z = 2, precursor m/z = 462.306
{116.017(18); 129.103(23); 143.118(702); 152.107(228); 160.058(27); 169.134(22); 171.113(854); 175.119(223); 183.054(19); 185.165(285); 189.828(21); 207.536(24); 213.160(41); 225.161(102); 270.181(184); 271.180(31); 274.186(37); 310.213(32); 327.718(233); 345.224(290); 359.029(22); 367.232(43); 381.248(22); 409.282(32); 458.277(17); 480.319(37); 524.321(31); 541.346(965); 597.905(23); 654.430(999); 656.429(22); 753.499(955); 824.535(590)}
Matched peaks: 175.12 = y1; 274.19 = y2; 345.22 = y3; 541.35 = y4; 271.18 = y4(2+); 654.43 = y5; 327.72 = y5(2+); 753.50 = y6; 824.54 = y7; 171.11 = b2; 270.18 = b3; 524.32 = y4-NH3; 143.12 = a2; 185.17 = internal VI-CO; 213.16 = internal VI; 310.21 = internal IK(+68.03); 367.23 = internal K(+68.03)AV; 381.25 = internal IK(+68.03)A; 409.28 = internal VIK(+68.03); 480.32 = internal AVIK(+68.03)
Potential peptides:
* VAVIK(+68.03)AVR (almost certain)
Chemical formula: C43H78N12O10
Bonds covered: 7 of 7
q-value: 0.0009
Species: Escherichia coli
Precursor neutral mass: 922.597 Da

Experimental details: Origin (species): Escherichia coli. Conditions of this sample: material: whole-cell protein; genotype: wild type; extract: crotonyl-lysine peptide enrichment. The peptides result from digestion with trypsin. Recorded with HCD fragmentation (instrument: Q Exactive).